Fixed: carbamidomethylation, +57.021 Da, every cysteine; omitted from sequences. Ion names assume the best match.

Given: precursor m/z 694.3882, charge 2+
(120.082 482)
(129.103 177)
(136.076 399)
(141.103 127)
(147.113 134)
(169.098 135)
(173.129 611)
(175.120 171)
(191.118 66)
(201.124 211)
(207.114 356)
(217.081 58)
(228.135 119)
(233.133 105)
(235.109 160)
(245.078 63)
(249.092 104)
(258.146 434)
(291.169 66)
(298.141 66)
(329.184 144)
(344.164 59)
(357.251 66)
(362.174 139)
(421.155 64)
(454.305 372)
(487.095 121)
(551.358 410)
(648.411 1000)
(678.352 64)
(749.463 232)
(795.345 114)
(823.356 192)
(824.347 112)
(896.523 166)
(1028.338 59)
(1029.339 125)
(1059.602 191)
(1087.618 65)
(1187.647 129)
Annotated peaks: Imm-F (120.082); y_1-H2O (129.103); Imm-Y (136.076); y_1 (147.113); a_2 (173.129); b_2 (201.124); internal-AY-CO (207.114); internal-AY (235.109); b_3 (258.146); b_4 (329.184); y_3 (357.251); y_4 (454.305); y_5 (551.358); y_6 (648.411); y_7 (749.463); y_8 (896.523); y_9 (1059.602); y_11 (1187.647)
Matches: {"SLGAYFTPPPPIK": 0.99}
Modifications: none; Molecular formula: C68H102N14O17; Theoretical neutral mass: 1386.7547 Da; Intensity explained: 72%; Neutral mass: 1386.762 Da; Order not shown by the fragments: S1-L2, P11-I12

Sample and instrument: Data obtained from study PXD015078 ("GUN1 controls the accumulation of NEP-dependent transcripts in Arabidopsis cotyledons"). The origin of the sample is Arabidopsis thaliana. Sample details: strain: Col-0; genotype: wild type; material: seedlings (cotyledons); treatment: lincomycin; time: 6 days after sowing; extract: soluble protein fraction. The proteins underwent trypsin digestion. MS used: Q Exactive.